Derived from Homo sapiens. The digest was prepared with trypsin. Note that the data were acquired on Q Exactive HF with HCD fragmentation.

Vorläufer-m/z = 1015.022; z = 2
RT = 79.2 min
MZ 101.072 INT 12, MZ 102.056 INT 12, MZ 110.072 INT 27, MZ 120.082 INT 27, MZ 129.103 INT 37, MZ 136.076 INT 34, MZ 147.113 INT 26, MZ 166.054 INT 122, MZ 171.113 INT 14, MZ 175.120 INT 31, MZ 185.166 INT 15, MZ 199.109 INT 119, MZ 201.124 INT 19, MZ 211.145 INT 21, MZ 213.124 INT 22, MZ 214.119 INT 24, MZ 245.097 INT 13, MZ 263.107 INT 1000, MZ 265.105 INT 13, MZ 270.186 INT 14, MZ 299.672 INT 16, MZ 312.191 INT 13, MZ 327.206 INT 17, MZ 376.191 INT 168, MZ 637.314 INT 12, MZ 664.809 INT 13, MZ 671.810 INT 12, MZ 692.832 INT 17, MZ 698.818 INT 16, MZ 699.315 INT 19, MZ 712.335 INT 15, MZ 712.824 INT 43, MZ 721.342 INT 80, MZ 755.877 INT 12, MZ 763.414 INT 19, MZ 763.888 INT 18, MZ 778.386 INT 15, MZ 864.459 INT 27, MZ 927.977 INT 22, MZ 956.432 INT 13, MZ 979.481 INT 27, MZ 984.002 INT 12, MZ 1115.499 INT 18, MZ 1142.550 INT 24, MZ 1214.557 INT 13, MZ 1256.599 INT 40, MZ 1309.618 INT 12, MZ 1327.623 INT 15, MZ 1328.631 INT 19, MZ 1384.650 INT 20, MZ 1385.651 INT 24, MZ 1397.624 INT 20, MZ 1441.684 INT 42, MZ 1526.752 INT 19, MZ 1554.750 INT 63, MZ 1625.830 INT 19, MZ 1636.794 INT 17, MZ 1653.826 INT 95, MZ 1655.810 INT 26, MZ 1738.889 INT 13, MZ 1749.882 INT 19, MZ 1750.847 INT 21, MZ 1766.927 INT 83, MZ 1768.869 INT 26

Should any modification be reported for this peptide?
Yes. On the peptide: oxidation on M18.

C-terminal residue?
The residue is methionine (M).

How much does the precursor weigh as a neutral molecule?
2028.029 Da; that is (m/z − 1.00728) times 2.

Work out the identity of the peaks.
y1	166.054
y2	263.107
y3	376.191
b2	214.119
b3	327.206
b7	763.414
b8	864.459
b9	979.481
b10	1142.550
b11	1256.599
b12	1384.650
b12^2	692.832
b13	1441.684
b13^2	721.342
b14	1554.750
b15	1653.826
b16	1766.927
y2-CH4SO	199.109
y2-H2O	245.097
y3-CH4SO	312.191
y12-H2O	1385.651
b13-H2O^2	712.335
b13-NH3^2	712.824
b15-NH3	1636.794
b16-NH3	1749.882
a15	1625.830
internal IG	171.113
internal LP	211.145
imm. Q	101.072
imm. E	102.056
imm. H	110.072
imm. Y	136.076

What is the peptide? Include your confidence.
VNLIGEHTDYNQGLVLPM(+15.99) (0.90)

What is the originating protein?
Galactokinase (GALK1, P51570), residues 38 to 55.

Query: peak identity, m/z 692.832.
m/z 692.832 represents b12^2, namely the first 12 residues (VNLIGEHTDYNQ), charge 2+.

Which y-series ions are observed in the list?
y1, y2 and y3.

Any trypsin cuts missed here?
No.